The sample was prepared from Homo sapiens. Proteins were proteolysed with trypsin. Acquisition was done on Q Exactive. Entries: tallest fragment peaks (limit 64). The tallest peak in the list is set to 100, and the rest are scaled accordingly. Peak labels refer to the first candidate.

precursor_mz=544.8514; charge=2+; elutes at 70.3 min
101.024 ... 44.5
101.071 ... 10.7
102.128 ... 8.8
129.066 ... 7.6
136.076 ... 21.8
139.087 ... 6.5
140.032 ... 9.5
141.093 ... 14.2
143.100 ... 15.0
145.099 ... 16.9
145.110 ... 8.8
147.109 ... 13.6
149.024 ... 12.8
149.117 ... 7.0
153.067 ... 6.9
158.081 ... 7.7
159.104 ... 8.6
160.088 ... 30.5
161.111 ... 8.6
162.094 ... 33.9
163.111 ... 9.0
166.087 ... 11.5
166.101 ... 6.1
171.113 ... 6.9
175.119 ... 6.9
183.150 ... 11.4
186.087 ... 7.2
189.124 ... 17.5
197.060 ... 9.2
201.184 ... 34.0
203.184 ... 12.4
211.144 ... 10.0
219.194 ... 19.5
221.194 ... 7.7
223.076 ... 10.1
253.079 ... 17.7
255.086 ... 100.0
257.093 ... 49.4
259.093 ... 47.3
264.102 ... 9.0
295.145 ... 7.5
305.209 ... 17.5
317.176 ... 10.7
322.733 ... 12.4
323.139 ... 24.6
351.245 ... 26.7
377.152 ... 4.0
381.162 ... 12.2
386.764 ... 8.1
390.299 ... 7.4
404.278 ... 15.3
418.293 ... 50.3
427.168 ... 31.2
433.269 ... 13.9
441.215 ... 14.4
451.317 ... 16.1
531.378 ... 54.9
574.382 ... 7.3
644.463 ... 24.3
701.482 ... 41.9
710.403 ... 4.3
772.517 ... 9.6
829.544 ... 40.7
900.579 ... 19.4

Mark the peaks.
189.124  y2
418.293  b1
531.378  b2
644.463  b3
701.482  b4
772.517  b5
829.544  b6
900.579  b7
171.113  y2-H2O
390.299  a1
186.087  internal GAG
305.209  intact tag

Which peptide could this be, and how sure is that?
[iTRAQ8plex]-LLLGAGAVA
Assignment confidence: 99%
Not ruled out: nothing close

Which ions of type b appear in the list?
b1, b2, b3, b4, b5, b6 and b7.

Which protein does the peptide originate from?
Prohibitin-2 (PHB2, Q99623), residues 25 to 33.

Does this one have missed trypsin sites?
No.

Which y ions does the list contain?
y2.